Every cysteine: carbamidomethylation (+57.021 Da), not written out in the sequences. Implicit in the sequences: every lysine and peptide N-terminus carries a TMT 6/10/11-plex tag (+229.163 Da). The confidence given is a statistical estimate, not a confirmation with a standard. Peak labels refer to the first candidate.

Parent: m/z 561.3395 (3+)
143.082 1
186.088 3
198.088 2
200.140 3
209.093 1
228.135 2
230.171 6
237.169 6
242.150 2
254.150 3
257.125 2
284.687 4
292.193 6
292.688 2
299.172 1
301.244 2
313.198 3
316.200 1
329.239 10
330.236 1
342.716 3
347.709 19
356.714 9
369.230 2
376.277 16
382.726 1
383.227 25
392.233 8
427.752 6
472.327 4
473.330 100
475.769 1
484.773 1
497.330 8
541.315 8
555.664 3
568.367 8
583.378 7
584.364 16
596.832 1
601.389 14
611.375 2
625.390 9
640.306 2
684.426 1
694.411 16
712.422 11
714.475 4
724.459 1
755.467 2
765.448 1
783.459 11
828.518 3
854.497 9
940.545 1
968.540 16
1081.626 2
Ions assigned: 376.277 is y1 +K, 473.330 is y2 +P, 237.169 is y2 2+, 601.389 is y3 +Q, 714.475 is y4 +I, 828.518 is y5 +N, 329.239 is b1 +V, 497.330 is b3 +PA, 568.367 is b4 +A, 625.390 is b5 +G, 712.422 is b6 +S, 783.459 is b7 +A, 854.497 is b8 +A, 968.540 is b9 +N, 1081.626 is b10 +I, 583.378 is y3-H2O, 584.364 is y3-NH3, 292.688 is y3-NH3 2+, 694.411 is b6-H2O, 765.448 is b7-H2O, 301.244 is a1, 684.426 is a6, 755.467 is a7, 940.545 is a9, 555.664 is precursor-NH3 3+, 143.082 is internal AA, 186.088 is internal AN, 200.140 is internal NI-CO, 228.135 is internal NI, 242.150 is internal IQ, 257.125 is internal AAN, 299.172 is internal ANI, 230.171 is cleaved tag
Interpretation: VPAAGSAANIQPK
Probability: 99%
Chemical formula: C69[13C]8H130N18[15N]2O21; Error: +2.3 ppm; Explained intensity: 72%; Bonds covered: 11 of 12; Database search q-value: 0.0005; From protein: Flagellar associated protein (CHLRE_02g077800v5, A0A2K3E0C1); Location: 747-759; Organism: Chlamydomonas reinhardtii; Order not fixed by the main ion series: P2-A3

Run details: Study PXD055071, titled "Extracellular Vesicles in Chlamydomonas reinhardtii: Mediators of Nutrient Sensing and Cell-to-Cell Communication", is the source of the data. Sample source (organism): Chlamydomonas reinhardtii. Proteins were proteolysed with trypsin. Setup: Orbitrap Fusion, HCD.